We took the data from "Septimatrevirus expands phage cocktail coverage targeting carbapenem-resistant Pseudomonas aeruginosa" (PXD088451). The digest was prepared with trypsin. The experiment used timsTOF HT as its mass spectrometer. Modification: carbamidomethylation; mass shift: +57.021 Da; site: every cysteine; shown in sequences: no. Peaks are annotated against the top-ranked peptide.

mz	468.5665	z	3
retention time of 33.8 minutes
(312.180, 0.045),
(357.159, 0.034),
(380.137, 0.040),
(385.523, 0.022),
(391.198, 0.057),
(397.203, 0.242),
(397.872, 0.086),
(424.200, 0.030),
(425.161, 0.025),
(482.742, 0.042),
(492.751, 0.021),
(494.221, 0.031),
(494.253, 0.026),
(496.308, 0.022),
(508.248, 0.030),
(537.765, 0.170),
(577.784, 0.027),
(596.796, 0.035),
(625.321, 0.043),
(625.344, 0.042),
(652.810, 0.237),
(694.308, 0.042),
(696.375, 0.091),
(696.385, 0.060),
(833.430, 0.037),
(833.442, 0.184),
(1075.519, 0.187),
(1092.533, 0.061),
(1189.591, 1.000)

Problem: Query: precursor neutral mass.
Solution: M = (m/z − 1.00728) × 3 = 1402.678 Da.

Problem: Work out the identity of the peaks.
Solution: 312.180 (y2 +HR); 496.308 (y4 +AL); 625.344 (y5 +E); 696.375 (y6 +A); 833.442 (y7 +H); 482.742 (y8(2+) +M); 1189.591 (y10 +PQ); 397.203 (y10(3+)); 652.810 (y11(2+) +D); 1092.533 (b10); 1075.519 (y9-NH3); 537.765 (b10-H2O(2+)); 357.159 (int(PQM)); 494.221 (int(PQMH))

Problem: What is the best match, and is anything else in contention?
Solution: {"VDPQMHAEALHR": 0.99}